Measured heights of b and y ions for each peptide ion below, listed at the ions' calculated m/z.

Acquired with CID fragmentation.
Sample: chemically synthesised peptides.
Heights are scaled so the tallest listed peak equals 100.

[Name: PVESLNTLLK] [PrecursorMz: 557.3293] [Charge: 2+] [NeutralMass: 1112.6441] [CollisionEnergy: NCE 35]
#mz  Intensity  assignment
917.530  100.0  y8
788.488  29.8  y7
197.128  15.1  b2
588.372  11.6  y5
1016.599  10.6  y9
326.171  10.3  b3
701.456  8.1  y6
474.329  3.6  y4
413.203  3.5  b4
508.803  3.4  y9^2
967.546  3.1  b9
260.197  2.8  y2
526.287  2.4  b5
854.462  2.0  b8
640.330  1.7  b6
373.281  1.3  y3
741.378  0.9  b7
351.231  0.3  y6^2
459.269  0.1  y8^2
END

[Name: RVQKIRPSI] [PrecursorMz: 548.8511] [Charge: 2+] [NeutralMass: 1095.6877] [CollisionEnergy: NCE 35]
#mz  Intensity  assignment
391.261  100.0  b6^2
940.594  20.8  y8
316.187  13.8  y3
841.525  10.9  y7
625.414  9.8  b5
781.516  8.4  b6
713.467  8.2  y6
470.801  8.0  y8^2
439.788  7.9  b7^2
472.288  7.2  y4
384.235  6.5  b3
585.372  5.9  y5
512.330  5.0  b4
256.177  2.0  b2
219.134  1.4  y2
965.600  1.1  b8
421.266  0.8  y7^2
293.190  0.5  y5^2
357.237  0.5  y6^2
878.568  0.2  b7
313.211  0.2  b5^2
END

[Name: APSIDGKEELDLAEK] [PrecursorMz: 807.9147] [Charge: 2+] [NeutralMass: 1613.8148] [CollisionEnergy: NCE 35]
#mz  Intensity  assignment
798.399  100.0  b8
772.396  35.4  y14^2
1131.589  35.0  y10
723.870  31.5  y13^2
460.277  29.8  y4
1155.553  28.1  b11
1246.616  21.3  y11
946.473  20.0  y8
1468.717  17.0  b14
1339.674  15.9  b13
680.354  15.2  y12^2
1268.637  13.6  b12
484.240  13.3  b5
688.388  12.4  y6
669.357  10.7  b7
347.193  10.4  y3
1040.526  9.4  b10
817.430  8.8  y7
927.442  8.8  b9
734.862  8.4  b14^2
1446.732  8.3  y13
575.304  7.9  y5
670.341  7.7  b13^2
1074.568  7.1  y9
623.812  5.9  y11^2
1359.700  5.5  y12
566.298  5.1  y10^2
276.155  4.6  y2
634.822  4.6  b12^2
578.280  4.0  b11^2
369.213  3.1  b4
541.262  2.4  b6
256.129  2.0  b3
464.225  1.7  b9^2
409.219  1.2  y7^2
335.182  0.3  b7^2
END

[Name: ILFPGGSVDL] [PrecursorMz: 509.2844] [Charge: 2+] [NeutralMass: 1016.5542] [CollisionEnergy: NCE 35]
#mz  Intensity  assignment
644.325  100.0  y7
374.244  50.5  b3
227.175  17.5  b2
886.467  17.5  b9
771.440  9.8  b8
247.129  7.3  y2
471.297  5.6  b4
490.251  4.7  y5
528.318  4.3  b5
585.340  4.0  b6
433.229  3.3  y4
672.372  2.7  b7
547.272  2.4  y6
791.393  1.9  y8
346.197  1.5  y3
904.477  1.1  y9
END

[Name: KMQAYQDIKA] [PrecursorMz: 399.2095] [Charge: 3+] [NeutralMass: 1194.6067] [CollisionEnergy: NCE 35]
#mz  Intensity  assignment
375.684  100.0  b6^2
446.261  95.3  y4
311.655  77.2  b5^2
574.320  68.4  y5
459.238  50.6  b4
388.201  37.7  b3
553.787  36.5  b9^2
622.302  27.8  b5
287.663  26.3  y5^2
534.263  23.6  y9^2
433.197  19.1  b7^2
331.234  13.5  y3
489.739  11.2  b8^2
468.743  7.0  y8^2
404.714  6.4  y7^2
218.150  5.4  y2
223.634  3.9  y4^2
978.471  3.2  b8
260.143  3.1  b2
750.360  2.1  b6
230.123  1.6  b4^2
737.383  1.4  y6
865.387  0.8  b7
166.121  0.5  y3^2
808.420  0.1  y7
END

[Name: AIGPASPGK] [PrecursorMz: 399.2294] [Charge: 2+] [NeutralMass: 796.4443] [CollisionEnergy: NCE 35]
#mz  Intensity  assignment
613.330  100.0  y7
185.128  36.7  b2
307.169  27.6  y7^2
556.309  13.4  y6
242.150  8.5  b3
278.658  6.6  y6^2
363.711  4.3  y8^2
301.187  3.8  y3
388.219  2.7  y4
497.272  2.1  b6
459.256  1.6  y5
410.240  1.2  b5
651.346  0.2  b8
204.134  0.2  y2
726.414  0.2  y8
339.203  0.2  b4
147.113  0.2  y1
594.325  0.1  b7
230.132  0.1  y5^2
END